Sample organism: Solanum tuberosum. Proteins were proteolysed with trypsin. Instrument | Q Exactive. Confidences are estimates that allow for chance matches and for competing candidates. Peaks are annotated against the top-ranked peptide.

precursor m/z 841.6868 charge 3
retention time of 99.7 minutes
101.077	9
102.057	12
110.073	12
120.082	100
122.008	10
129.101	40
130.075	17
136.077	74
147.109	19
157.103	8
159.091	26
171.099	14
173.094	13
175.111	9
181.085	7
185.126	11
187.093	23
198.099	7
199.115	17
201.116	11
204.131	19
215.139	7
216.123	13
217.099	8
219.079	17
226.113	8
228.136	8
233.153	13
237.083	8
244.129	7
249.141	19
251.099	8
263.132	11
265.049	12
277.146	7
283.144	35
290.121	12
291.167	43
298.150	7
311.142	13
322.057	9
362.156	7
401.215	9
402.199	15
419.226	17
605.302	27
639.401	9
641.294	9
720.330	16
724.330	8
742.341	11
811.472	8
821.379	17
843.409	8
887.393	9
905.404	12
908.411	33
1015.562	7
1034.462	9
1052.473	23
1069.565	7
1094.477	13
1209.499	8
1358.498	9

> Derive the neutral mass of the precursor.
2522.039 Da, i.e. (m/z − 1.00728) × 3.

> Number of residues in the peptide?
Length: 21 residues.

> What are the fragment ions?
120.08 (F immonium), 129.10 (y1-H2O), 136.08 (Y immonium), 159.09 (W immonium), 244.13 (int(KD)), 283.14 (a2), 291.17 (y3), 311.14 (b2), 401.22 (y4-H2O), 402.20 (y4-NH3), 419.23 (y4), 605.30 (y5), 641.29 (b5), 720.33 (y6), 821.38 (y7), 887.39 (b7-H2O), 905.40 (b7), 908.41 (y8), 1034.46 (b8-H2O), 1052.47 (b8), 1094.48 (y10), 1209.50 (y11), 1358.50 (y12)

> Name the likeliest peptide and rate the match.
YFSKDYTFIC[Methylthio]DGESTDWQSGK
Conf.: 98%

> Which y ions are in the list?
y3, y4, y5, y6, y7, y8, y10, y11 and y12.

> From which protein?
Uncharacterized protein (K7W5K0), residues 62 to 82; the same sequence is also encoded elsewhere (other genes: 1).

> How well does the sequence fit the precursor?
Taking 841.6875 as the calculated m/z, the error equals -0.8 ppm.

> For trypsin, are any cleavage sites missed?
Cleavage was missed after K4, for a total of 1.